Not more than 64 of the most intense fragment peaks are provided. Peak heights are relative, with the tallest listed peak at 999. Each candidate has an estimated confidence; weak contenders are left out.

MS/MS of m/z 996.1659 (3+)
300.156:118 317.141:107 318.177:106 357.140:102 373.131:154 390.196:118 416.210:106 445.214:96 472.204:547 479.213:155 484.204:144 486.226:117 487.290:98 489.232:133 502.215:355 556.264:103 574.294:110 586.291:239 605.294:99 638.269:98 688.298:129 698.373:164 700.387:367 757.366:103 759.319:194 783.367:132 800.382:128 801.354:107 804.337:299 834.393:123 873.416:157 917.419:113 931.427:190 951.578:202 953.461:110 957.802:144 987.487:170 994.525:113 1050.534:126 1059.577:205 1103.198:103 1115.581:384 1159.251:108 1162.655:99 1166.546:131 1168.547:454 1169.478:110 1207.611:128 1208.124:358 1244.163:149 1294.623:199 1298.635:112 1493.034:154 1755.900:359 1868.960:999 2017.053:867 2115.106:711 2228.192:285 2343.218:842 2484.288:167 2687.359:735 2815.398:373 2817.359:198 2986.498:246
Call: AVESDAADIVFLIDSSEGVRPDGFAHIR
Probability correct: 90%
Runners-up: none
Mods: none
Elemental formula: C131H204N36O44
Theoretical neutral mass: 2985.4832 Da
Precursor error: -2.5 ppm
Matched intensity: 38%
Cleavages seen: 9 of 27
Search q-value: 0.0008
From protein: Collagen alpha-3(VI) chain (COL6A3, P12111)
Protein positions: 1429-1456
Organism: Homo sapiens
Neutral mass: 2985.476 Da
Cleavage: one end was not made by the enzyme
Residues whose order the peaks leave open: A1-E3, S4-D5, V10-F11, I13-D22, G23-R28
Labelled peaks: 700.387 is y6; 1755.900 is y16; 1868.960 is y17; 2115.106 is y19; 2228.192 is y20; 2343.218 is y21; 1207.611 is y22++; 2687.359 is y25; 300.156 is b3; 502.215 is b5; 759.319 is b8; 484.204 is b5-H2O; 953.461 is b10-H2O; 2986.498 is prec

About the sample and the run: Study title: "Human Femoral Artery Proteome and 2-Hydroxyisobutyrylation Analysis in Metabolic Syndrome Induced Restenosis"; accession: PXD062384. Sample origin: Homo sapiens. Proteins were digested with trypsin. Instrument for these spectra: timsTOF Pro. Peaks come from MaxQuant's processed lists, in which most multiply charged fragments are given as 1+.